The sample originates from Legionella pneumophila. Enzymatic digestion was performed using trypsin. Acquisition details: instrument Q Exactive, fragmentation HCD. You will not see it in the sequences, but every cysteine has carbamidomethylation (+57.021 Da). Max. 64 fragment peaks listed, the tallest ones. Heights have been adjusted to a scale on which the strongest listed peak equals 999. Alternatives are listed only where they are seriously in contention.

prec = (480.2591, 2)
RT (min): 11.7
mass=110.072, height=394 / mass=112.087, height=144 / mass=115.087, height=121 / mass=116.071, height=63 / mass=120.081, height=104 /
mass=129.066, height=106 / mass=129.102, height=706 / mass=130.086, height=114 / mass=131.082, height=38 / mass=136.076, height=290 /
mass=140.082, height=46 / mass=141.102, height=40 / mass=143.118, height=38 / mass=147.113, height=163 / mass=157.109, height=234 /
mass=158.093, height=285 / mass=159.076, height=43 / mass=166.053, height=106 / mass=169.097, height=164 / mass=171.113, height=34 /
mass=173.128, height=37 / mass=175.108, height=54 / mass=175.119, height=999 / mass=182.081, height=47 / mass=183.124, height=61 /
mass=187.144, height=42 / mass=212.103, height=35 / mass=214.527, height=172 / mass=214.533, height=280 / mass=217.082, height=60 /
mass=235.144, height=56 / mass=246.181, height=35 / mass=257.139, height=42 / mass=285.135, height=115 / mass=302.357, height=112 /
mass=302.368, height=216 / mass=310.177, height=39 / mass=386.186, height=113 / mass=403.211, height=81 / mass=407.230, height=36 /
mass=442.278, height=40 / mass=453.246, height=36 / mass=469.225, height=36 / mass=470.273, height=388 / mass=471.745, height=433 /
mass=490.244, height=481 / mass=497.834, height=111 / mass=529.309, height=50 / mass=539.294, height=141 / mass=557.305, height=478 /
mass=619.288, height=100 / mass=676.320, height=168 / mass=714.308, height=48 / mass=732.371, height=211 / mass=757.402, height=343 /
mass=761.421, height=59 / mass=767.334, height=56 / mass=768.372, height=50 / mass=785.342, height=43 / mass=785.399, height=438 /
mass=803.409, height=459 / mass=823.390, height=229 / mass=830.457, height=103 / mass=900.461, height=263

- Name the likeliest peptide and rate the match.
  * RAIESPMR: 0.99

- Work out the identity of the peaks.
  112.087 imm(R-NH3); 157.109 y1-H2O; 158.093 y1-NH3; 175.119 y1; 217.082 internal ES; 386.186 y3-NH3; 403.211 y3; 442.278 a4; 453.246 b4-NH3; 470.273 b4; 471.745 precursor-NH3^2; 490.244 y4; 529.309 a5; 539.294 b5-H2O; 557.305 b5; 619.288 y5; 732.371 y6; 757.402 a7; 768.372 b7-NH3; 785.399 b7; 803.409 y7